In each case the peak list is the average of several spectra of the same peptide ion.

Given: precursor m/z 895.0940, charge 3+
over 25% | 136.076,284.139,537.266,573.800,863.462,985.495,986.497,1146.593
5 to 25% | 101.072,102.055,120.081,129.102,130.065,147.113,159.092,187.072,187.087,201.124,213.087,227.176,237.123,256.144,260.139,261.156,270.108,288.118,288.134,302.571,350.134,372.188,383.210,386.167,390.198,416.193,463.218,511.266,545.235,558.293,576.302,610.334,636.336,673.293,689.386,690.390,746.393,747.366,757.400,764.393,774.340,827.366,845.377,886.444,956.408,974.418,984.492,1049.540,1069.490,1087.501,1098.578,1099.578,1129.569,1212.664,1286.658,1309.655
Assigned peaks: immonium Q 101.072, immonium E 102.055, immonium F 120.081, y1-H2O 129.102, immonium Y 136.076, y1 147.113, immonium W 159.092, int GE 187.072, y3-NH3 2+ 187.087, int PW-CO 256.144, a2 260.139, y2 261.156, int GET-H2O 270.108, int PW 284.139, int GET 288.118, b2 288.134, y3-H2O 372.188, int PWV 383.210, int QEQ 386.167, y3 390.198, b3 416.193, int PWVQ 511.266, y4 537.266, b4 545.235, y9 2+ 573.800, int PWVQV 610.334, y5 636.336, b5 673.293, y6-NH3 747.366, int PWVQVF 757.400, y6 764.393, b6 774.340, b7-H2O 827.366, b7 845.377, y7 863.462, b8-H2O 956.408, b8 974.418, y8 1049.540, b9-H2O 1069.490, b9 1087.501, y9-NH3 1129.569, y9 1146.593, y10 1309.655
Peptide candidates:
1) TWQEQTAELGETYPWVQVFENK	very strong
Modifications: none; Monoisotopic mass: 2682.2602 Da; Matched intensity: 74%; Bond coverage: 18 of 21

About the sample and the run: The specimen is from Escherichia coli. Fragmentation type: HCD.